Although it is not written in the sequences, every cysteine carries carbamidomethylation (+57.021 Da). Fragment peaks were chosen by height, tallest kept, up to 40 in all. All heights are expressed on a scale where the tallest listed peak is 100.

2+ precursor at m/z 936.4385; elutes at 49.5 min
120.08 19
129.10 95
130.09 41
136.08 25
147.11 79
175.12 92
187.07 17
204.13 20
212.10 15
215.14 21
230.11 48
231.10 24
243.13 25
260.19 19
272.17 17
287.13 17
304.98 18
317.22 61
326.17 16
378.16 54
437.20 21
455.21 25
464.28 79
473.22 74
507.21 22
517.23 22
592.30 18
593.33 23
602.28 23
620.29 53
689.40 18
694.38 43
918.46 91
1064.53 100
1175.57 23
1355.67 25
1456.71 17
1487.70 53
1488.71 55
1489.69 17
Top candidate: ADTQTYQPYN[+0.9840]KDWIK - fairly high, 95%
Formula: C85H122N20O28 | Monoisotopic mass: 1870.8737 Da | Precursor error: -6.0 ppm | From protein: Enhancer of rudimentary homolog (Erh, P84089) | Organism: Mus musculus | Precursor neutral mass: 1870.862 Da
Assigned peaks:
  129.10 y1-H2O
  130.09 y1-NH3
  136.08 imm. Y
  147.11 y1
  187.07 b2
  260.19 y2
  517.23 b5
  689.40 y5
  1064.53 y8
  1175.57 y9-NH3
  1355.67 y10
  1456.71 y11

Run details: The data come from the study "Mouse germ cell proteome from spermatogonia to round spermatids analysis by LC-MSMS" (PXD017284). The analysed material came from Mus musculus. Digestion of the proteins employed trypsin. Acquisition details: instrument Q Exactive HF, fragmentation HCD.